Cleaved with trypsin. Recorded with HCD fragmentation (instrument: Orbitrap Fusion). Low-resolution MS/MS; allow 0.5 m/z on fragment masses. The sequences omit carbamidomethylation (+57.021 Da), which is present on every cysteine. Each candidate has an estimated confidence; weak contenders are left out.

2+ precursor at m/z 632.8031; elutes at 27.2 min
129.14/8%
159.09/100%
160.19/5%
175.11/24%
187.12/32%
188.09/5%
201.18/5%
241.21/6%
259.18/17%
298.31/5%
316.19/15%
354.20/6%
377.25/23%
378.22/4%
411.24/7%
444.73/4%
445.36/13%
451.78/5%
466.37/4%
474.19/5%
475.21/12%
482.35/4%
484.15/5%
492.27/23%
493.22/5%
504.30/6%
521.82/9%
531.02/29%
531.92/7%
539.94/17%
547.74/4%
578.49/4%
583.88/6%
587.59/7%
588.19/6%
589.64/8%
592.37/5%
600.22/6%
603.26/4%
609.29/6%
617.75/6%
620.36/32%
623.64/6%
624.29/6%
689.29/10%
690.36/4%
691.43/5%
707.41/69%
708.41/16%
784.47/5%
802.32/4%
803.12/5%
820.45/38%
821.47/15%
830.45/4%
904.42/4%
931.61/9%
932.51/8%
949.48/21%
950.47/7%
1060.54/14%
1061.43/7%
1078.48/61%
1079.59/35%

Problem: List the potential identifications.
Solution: SVEELSKDSDR
Posterior probability: 99%

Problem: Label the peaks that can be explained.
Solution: 175.11: y(1), 377.25: y(3), 492.27: y(4), 620.36: y(5), 707.41: y(6), 354.20: y(6) 2+, 820.45: y(7), 949.48: y(8), 1078.48: y(9), 539.94: y(9) 2+, 187.12: b(2), 316.19: b(3), 445.36: b(4), 474.19: y(4)-H2O, 603.26: y(5)-NH3, 689.29: y(6)-H2O, 1060.54: y(9)-H2O, 531.02: y(9)-H2O 2+, 298.31: b(3)-H2O, 159.09: a(2), 475.21: y(4)-NH3 or y(8) 2+, 378.22: y(3) M+1, 493.22: y(4) M+1, 708.41: y(6) M+1, 821.47: y(7) M+1, 950.47: y(8) M+1, 1079.59: y(9) M+1

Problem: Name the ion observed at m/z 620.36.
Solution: m/z 620.36 represents y(5), namely the last 5 residues (KDSDR), charge 1+.

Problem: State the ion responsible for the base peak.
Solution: The annotation at m/z 159.09 is a(2), which stands for the first 2 residues (SV), charge 1+, minus CO.

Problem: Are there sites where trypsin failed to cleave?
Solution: The count is 1, after K7.